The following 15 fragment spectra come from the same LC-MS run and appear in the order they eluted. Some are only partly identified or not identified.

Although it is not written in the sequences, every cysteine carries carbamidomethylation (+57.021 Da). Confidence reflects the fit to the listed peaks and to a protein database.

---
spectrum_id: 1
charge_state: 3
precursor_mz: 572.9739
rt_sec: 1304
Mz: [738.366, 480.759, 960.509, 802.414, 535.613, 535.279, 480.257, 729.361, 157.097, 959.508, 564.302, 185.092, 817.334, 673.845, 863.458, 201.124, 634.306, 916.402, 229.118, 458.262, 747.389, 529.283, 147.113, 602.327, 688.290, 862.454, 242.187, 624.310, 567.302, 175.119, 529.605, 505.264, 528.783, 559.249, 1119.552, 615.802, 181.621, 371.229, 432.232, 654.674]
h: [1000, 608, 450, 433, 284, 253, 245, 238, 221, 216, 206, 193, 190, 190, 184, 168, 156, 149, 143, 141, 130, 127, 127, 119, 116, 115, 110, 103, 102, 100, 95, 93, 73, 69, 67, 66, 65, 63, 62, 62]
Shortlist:
#1 IKEVQEDKLEGETAK, confident, 99%
Chemical formula: C73H125N19O28; Precursor mass error: +3.3 ppm; Cleavages seen: 9 of 14
Labelled peaks: y1 (147.11), y2-NH3 (201.12), EV internal (229.12), b2 (242.19), b3 (371.23), y5 (505.26), y14+++ (535.28), y14+++ 13C (535.61), p-NH3+++ (567.30), y11-NH3++ (615.80), y11++ (624.31), y6 (634.31), y12++ (673.85), y13-H2O++ (729.36), y13++ (738.37), y7 (747.39), y14++ (802.41), y10 (1119.55)

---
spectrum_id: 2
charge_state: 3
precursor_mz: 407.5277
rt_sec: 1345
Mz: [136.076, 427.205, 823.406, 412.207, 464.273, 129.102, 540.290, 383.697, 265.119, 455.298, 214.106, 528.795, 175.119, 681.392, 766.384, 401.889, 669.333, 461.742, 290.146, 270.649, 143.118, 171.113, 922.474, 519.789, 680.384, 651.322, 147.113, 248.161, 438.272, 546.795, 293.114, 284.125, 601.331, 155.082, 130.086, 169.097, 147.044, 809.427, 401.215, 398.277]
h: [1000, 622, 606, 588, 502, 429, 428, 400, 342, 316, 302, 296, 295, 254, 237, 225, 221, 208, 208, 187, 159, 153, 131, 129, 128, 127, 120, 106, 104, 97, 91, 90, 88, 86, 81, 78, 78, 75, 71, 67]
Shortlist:
#1 HGGDGEPGLPER, possible, 55%
Labelled peaks: y1 (175.12), y3 (401.22)
Likely co-fragmented peptide: KGLVGPELHDR/3 at m/z 407.56, with y2 (290.15), b4 (398.28), y3 (427.21), b5 (455.30), y4 (540.29), y5 (669.33), b7 (681.39), y6 (766.38), y7 (823.41), y8 (922.47)

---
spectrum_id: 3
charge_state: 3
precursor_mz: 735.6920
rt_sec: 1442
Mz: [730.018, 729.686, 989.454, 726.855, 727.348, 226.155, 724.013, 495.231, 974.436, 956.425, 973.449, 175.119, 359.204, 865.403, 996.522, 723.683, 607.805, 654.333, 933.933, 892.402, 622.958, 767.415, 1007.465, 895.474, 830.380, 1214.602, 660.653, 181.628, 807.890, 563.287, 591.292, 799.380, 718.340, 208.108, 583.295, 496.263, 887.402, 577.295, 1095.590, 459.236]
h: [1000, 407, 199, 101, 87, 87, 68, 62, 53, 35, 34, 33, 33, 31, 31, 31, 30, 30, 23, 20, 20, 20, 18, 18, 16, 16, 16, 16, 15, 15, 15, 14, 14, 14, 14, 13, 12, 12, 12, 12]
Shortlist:
#1 QPLHDQQGSPKPGEESLSDR, probable, 90%
Chemical formula: C91H145N29O35; Precursor mass error: +3.8 ppm; Cleavages seen: 9 of 19
Labelled peaks: y1 (175.12), b2-H2O (208.11), PK internal (226.16), b4-NH3 (459.24), y9++ (495.23), y5 (577.30), b5 (591.29), y11++ (607.81), y17+++ (622.96), y18+++ (660.65), p-H2O+++ (729.69), p-NH3+++ (730.02), y15-NH3++ (799.38), y15++ (807.89), b7-NH3 (830.38), y16++ (865.40), b8-NH3 (887.40), y8 (892.40), y17++ (933.93), b9-H2O (973.45), b9-NH3 (974.44), y9 (989.45), b19-NH3++ (1007.47), y11 (1214.60)

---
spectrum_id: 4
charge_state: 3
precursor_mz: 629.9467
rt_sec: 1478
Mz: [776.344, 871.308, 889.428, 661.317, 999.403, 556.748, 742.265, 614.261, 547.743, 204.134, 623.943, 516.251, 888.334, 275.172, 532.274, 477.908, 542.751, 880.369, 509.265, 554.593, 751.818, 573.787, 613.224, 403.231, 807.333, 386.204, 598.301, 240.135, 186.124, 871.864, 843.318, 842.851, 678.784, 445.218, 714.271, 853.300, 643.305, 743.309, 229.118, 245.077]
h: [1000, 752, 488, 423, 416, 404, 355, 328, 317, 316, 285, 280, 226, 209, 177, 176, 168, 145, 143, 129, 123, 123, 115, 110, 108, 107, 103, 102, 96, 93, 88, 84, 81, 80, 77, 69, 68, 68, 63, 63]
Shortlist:
#1 [Gln->pyro-Glu]-QDDDREEKLDEEQAGK, confident, 98%
Chemical formula: C75H118N22O35; Precursor mass error: +2.8 ppm; Cleavages seen: 12 of 15; Protein match: ATP-dependent RNA helicase (Ddx24, A0A8C2LMX8); Species: Cricetulus griseus
Labelled peaks: y2-H2O (186.12), y2 (204.13), LD internal (229.12), DE internal (245.08), y3 (275.17), y4-NH3 (386.20), y4 (403.23), y8++ (445.22), y9++ (509.27), y13+++ (516.25), y5 (532.27), b9-H2O++ (547.74), y14+++ (554.59), b9++ (556.75), y10++ (573.79), b5 (613.22), b10++ (614.26), p-H2O+++ (623.94), y6-H2O (643.31), y6 (661.32), b11++ (678.78), a6 (714.27), b6 (742.27), b12++ (743.31), y7 (776.34), b13++ (807.33), b14++ (842.85), a7 (843.32), b7-H2O (853.30), b7 (871.31), y8 (889.43), b8 (999.40)

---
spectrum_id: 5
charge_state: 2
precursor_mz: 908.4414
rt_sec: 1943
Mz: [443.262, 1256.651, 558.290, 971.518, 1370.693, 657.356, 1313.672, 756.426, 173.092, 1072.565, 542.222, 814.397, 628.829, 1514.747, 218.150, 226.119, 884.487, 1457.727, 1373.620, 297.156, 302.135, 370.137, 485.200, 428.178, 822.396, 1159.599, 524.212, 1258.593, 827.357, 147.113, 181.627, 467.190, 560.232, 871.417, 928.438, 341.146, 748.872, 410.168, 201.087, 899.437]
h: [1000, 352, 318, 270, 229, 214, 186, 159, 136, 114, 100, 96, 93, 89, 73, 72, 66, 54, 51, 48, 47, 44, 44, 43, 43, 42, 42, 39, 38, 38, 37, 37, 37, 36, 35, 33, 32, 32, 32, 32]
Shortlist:
#1 TAEGSGGPSTSQVVDPQAK, confident, 99%
Chemical formula: C74H122N22O31; Precursor mass error: +2.0 ppm; Cleavages seen: 16 of 18
Labelled peaks: y1 (147.11), b2 (173.09), AE internal (201.09), y2 (218.15), PQ internal (226.12), PQA internal (297.16), b3 (302.14), b4-H2O (341.15), b5-H2O (428.18), y4 (443.26), b6-H2O (485.20), b7-H2O (542.22), y5 (558.29), b7 (560.23), y12++ (628.83), y6 (657.36), y16-H2O++ (748.87), y7 (756.43), y17++ (822.40), b10-H2O (827.36), y8 (884.49), p-H2O++ (899.44), y9 (971.52), y10 (1072.57), y11 (1159.60), y12 (1256.65), b14 (1258.59), y13 (1313.67), y14 (1370.69), b15 (1373.62), y15 (1457.73), y16 (1514.75)

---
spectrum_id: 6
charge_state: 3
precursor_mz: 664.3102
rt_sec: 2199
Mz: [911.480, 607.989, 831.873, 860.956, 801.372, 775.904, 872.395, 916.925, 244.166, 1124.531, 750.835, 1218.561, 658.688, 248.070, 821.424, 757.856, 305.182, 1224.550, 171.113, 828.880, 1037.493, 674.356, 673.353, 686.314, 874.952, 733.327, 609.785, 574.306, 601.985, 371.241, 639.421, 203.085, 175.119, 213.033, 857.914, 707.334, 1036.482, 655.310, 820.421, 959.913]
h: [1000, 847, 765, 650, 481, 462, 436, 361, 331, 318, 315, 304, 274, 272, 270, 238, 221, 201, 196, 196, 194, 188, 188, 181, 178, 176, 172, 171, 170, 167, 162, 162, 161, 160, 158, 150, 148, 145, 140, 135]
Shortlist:
#1 GTGLGYSHPGLGSSEETEGR, possible, 60%
Labelled peaks: y1 (175.12), y12++ (609.79), y16++ (831.87), y18++ (916.93), y12 (1218.56)

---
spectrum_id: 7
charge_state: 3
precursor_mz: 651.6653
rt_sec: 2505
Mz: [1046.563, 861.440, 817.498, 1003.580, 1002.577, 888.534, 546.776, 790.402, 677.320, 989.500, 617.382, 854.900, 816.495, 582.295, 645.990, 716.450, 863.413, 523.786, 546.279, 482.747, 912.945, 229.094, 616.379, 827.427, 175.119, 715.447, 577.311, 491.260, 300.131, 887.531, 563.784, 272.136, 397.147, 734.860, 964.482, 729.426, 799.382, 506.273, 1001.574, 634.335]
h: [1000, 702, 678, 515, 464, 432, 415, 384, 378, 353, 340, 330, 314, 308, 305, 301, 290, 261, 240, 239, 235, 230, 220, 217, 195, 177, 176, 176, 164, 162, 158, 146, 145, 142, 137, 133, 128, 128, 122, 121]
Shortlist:
#1 KVQEAAAEHQALMAWNR, confident, 99%
Chemical formula: C84H133N27O25S; Precursor mass error: +2.8 ppm; Cleavages seen: 11 of 16
Labelled peaks: y1 (175.12), y2-NH3 (272.14), b9++ (482.75), y4 (546.28), b10++ (546.78), y9++ (563.78), b11++ (582.30), p-NH3+++ (645.99), y5 (677.32), y13++ (734.86), y6 (790.40), y14++ (799.38), b8 (827.43), y15-NH3++ (854.90), y7 (861.44), y15++ (863.41), y16++ (912.95), b9 (964.48), y8 (989.50)
Likely co-fragmented peptide: GGNANATVTQVLR/2 at m/z 650.85, with b3 (229.09), b4 (300.13), y5 (616.38), y6 (715.45), y7 (816.50), y8 (887.53), y9 (1001.57)

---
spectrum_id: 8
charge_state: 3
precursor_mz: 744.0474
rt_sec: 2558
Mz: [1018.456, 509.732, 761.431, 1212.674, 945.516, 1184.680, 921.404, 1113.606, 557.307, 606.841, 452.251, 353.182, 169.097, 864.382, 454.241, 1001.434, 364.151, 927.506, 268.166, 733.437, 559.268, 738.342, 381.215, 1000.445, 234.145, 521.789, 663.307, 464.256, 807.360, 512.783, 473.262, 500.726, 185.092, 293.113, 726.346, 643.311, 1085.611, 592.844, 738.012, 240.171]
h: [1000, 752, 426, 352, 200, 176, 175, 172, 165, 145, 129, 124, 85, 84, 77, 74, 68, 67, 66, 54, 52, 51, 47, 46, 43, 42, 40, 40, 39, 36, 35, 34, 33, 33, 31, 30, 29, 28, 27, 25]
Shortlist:
#1 RPAEPPLPSPAVPGGGSGSNNGSK, probable, 90%
Chemical formula: C94H152N30O33; Precursor mass error: +2.9 ppm; Cleavages seen: 11 of 23
Labelled peaks: PA internal (169.10), PS internal (185.09), y2 (234.15), PAV internal (268.17), PSPA internal (353.18), PSPAV internal (452.25), b4 (454.24), b9-H2O++ (464.26), b9++ (473.26), y12-H2O++ (500.73), y12++ (509.73), b10-H2O++ (512.78), b10++ (521.79), b11++ (557.31), y13++ (559.27), b12++ (606.84), y15++ (643.31), y7 (663.31), y17-H2O++ (726.35), a7 (733.44), b7 (761.43), y9 (807.36), y10 (864.38), y11 (921.40), b9-H2O (927.51), b9 (945.52), y12-H2O (1000.45), y12-NH3 (1001.43), y12 (1018.46), a11 (1085.61), b11 (1113.61), a12 (1184.68), b12 (1212.67)

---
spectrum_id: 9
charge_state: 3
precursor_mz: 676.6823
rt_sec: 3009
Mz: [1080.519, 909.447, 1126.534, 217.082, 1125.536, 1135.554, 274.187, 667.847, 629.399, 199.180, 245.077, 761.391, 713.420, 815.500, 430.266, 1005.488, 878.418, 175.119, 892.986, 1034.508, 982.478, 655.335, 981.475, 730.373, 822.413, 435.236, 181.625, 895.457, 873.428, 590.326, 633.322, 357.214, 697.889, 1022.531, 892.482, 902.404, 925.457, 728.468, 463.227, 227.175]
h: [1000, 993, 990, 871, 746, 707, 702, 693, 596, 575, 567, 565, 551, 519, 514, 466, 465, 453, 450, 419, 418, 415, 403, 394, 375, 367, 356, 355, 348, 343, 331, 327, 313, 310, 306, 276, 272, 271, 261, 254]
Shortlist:
#1 DESSSKPTFSFSVAKPSVK, probable, 90%
Chemical formula: C90H142N22O31; Precursor mass error: +1.9 ppm; Cleavages seen: 6 of 18
Labelled peaks: a2 (217.08), b2 (245.08), y4 (430.27), y11-NH3++ (590.33), y6 (629.40), y13++ (697.89), y7 (728.47), y8 (815.50), y17++ (892.48), y17++ 13C (892.99)

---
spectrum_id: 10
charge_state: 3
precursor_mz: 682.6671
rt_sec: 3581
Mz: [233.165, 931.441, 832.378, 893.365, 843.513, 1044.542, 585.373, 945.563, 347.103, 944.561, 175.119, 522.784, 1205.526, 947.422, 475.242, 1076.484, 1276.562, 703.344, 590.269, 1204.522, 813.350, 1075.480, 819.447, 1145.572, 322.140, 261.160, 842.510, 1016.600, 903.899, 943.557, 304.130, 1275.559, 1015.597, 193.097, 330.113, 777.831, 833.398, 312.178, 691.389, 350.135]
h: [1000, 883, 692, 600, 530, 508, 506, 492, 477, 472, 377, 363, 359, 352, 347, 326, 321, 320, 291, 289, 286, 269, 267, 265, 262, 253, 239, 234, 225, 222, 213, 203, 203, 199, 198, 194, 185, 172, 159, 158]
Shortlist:
#1 ENMANLQSNPQQQQLFR, probable, 90%
Chemical formula: C85H136N28O29S; Precursor mass error: +2.2 ppm; Cleavages seen: 4 of 16; Protein match: Very long-chain specific acyl-CoA dehydrogenase, mitochondrial (Acadvl, G3GYA2); Species: Cricetulus griseus
Labelled peaks: y1 (175.12), y8++ (522.78), y5 (691.39), y6 (819.45)
Likely co-fragmented peptide: GYTLVEYETYK/2 at m/z 683.33, with b3 (322.14), y6 (832.38), y7 (931.44), y9 (1145.57)

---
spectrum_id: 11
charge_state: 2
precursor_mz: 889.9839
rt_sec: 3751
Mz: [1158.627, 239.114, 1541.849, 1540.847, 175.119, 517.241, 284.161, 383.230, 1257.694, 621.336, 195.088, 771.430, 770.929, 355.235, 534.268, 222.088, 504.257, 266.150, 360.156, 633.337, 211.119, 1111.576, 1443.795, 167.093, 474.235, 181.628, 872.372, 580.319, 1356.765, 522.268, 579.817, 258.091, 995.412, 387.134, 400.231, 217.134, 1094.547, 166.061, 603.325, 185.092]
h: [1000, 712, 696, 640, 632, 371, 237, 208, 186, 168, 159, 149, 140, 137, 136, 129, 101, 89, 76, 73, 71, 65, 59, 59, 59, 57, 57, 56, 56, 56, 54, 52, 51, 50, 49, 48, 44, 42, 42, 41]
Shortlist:
#1 THPSVVPGSVAFSLPQR, probable, 90%
Chemical formula: C80H127N23O23; Precursor mass error: +3.2 ppm; Cleavages seen: 7 of 16; Protein match: Vesicle-fusing ATPase (NSF, P18708); Species: Cricetulus griseus
Labelled peaks: y1 (175.12), PS internal (185.09), a2 (211.12), b2 (239.11), PSV-H2O internal (266.15), PSV internal (284.16), PSVV internal (383.23), y3 (400.23), b5-H2O (504.26), b5 (522.27), y11++ (579.82), y11++ 13C (580.32), b6-H2O (603.33), b6 (621.34), y15++ (770.93), y15++ 13C (771.43), y11 (1158.63), y12 (1257.69), y13 (1356.77), y14 (1443.80), y15 (1540.85), y15 13C (1541.85)

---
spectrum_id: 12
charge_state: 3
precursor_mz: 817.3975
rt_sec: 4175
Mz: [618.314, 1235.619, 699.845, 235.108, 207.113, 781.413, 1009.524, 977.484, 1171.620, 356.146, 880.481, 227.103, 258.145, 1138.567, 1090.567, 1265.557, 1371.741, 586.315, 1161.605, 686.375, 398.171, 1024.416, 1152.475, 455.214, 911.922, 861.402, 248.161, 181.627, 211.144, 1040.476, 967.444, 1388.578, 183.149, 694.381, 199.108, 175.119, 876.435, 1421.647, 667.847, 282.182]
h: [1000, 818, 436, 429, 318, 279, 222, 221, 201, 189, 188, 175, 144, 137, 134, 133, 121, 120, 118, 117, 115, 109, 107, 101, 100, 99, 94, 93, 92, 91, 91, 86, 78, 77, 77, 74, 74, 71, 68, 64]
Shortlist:
#1 SGILEQTGATAGVLQSDTMDHYR, probable, 90%
Chemical formula: C102H164N30O38S; Precursor mass error: +6.7 ppm; Cleavages seen: 9 of 22
Labelled peaks: y1 (175.12), b3 (258.15), y16++ (861.40), y17++ (911.92), y18-NH3++ (967.44), y8 (1024.42), y19++ (1040.48), y9 (1152.48), y10 (1265.56), y12 (1421.65)
Likely co-fragmented peptide: SFYPEEVSSM[Oxidation]VLTK/2 at m/z 816.90, with b2 (235.11), y2 (248.16), b3 (398.17), y6 (694.38), y7 (781.41), y8 (880.48), y9 (1009.52), y10 (1138.57), y11 (1235.62)

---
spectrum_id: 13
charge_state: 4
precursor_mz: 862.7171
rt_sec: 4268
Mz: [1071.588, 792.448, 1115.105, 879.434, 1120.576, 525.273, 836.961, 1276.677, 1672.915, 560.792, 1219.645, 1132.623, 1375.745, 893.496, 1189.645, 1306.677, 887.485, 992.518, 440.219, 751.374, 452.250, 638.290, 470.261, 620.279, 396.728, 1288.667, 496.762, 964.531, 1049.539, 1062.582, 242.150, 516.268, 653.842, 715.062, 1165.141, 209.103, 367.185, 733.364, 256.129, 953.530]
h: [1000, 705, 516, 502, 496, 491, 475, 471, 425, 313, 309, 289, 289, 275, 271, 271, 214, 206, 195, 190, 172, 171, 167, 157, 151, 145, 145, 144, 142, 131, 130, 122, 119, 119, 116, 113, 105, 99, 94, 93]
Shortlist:
#1 AHSSPASLQLGAVSPGTLTPTVVSGPAATPAAQHLR, confident, 99%
Chemical formula: C150H247N45O48; Precursor mass error: +3.6 ppm; Cleavages seen: 18 of 35; Protein match: Transcriptional coactivator YAP1 (Yap1, A0A9J7FXZ8); Species: Cricetulus griseus
Labelled peaks: b2 (209.10), LQ internal (242.15), SPA internal (256.13), b8-H2O++ (367.19), y7++ (396.73), b9++ (440.22), PGTLT internal (470.26), b10++ (496.76), b11-H2O++ (516.27), b11++ (525.27), b12++ (560.79), b7-H2O (620.28), b7 (638.29), b14++ (653.84), b8-H2O (733.36), b8 (751.37), y7 (792.45), y17++ (836.96), b9 (879.43), y18++ (887.49), y8 (893.50), y9 (964.53), b10 (992.52), b11 (1049.54), y22-H2O++ (1062.58), y22++ (1071.59), y23++ (1115.11), b12 (1120.58), y11 (1132.62), y12 (1189.65), b13 (1219.65), y13 (1276.68), b14-H2O (1288.67), b14 (1306.68), y14 (1375.75), y17 (1672.92)

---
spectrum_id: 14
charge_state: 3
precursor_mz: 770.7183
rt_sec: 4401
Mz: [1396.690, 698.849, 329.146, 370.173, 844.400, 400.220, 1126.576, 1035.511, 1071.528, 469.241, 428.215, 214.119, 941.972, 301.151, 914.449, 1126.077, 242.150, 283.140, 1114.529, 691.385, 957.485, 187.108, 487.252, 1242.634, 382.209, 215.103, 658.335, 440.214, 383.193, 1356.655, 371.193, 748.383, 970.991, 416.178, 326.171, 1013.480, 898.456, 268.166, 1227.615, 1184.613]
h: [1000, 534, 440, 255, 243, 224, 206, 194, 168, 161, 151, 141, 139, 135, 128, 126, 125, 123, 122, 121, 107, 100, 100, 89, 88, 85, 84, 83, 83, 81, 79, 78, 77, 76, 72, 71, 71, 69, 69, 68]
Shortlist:
#1 GGVDVSGGVSVPDINLGEGHMSVK, probable, 90%
Chemical formula: C97H160N28O35S; Precursor mass error: +0.4 ppm; Cleavages seen: 11 of 23
Labelled peaks: VS internal (187.11), b3 (214.12), VD internal (215.10), a4 (301.15), PDI internal (326.17), b4 (329.15), a5 (400.22), b5 (428.22), PDIN internal (440.21), y6 (658.34), y13++ (698.85), y14++ (748.38), y8 (844.40), y18++ (898.46), y19++ (941.97), y9 (957.49), y10 (1071.53), y11 (1184.61), y13 (1396.69)
Likely co-fragmented peptide: IQEITEQLEITTSEYEKEK/3 at m/z 771.06, with b2 (242.15), b3 (371.19), y8 (1013.48), y9 (1114.53), y10 (1227.62), y11 (1356.66)

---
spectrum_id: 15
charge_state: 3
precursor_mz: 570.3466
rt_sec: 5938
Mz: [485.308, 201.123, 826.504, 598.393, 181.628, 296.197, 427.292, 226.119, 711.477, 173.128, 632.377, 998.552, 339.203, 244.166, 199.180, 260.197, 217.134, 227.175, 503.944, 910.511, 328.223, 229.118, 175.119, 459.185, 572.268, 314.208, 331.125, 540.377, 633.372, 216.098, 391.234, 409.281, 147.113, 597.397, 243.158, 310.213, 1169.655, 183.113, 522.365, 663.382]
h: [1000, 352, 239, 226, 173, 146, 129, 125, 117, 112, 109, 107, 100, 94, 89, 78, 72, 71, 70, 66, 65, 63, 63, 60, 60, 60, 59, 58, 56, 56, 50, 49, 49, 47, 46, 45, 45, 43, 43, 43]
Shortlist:
#1 VTILLGASQDLIPQLK, confident, 99%
Chemical formula: C78H137N19O23; Precursor mass error: +2.6 ppm; Cleavages seen: 11 of 15; Protein match: Catechol O-methyltransferase (Comt, G3HEP7); Species: Cricetulus griseus
Labelled peaks: y1 (147.11), a2 (173.13), b2-H2O (183.11), IL-CO internal (199.18), b2 (201.12), SQ internal (216.10), PQ internal (226.12), IL internal (227.18), DL internal (229.12), y4++ (243.16), y2 (260.20), b3-H2O (296.20), TIL-H2O internal (310.21), b3 (314.21), TIL internal (328.22), SQD internal (331.13), IPQ internal (339.20), b4-H2O (409.28), b4 (427.29), y4 (485.31), b5-H2O (522.37), b5 (540.38), b6 (597.40), y5 (598.39), y6 (711.48), y7 (826.50), b10 (998.55), y11 (1169.66)

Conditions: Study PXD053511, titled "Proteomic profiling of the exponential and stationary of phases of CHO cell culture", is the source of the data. Organism(s): Cricetulus griseus. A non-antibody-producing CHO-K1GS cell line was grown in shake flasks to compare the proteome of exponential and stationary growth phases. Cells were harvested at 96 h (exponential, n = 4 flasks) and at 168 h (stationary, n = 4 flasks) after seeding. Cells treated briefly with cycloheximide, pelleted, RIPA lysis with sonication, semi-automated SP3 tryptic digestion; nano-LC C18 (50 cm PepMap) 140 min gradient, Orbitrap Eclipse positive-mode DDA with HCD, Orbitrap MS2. Experimental condition: strain: CHO-K1GS (non-antibody producing); material: cell pellet; medium: CD FortiCHO with 4 mM L-glutamine; treatment: cycloheximide before harvest; dose: 100 µg/ml for 5 min; time: 96 h (exponential phase). Proteins were cut into peptides with trypsin. Fragmentation was carried out by HCD, with Orbitrap Eclipse as the instrument.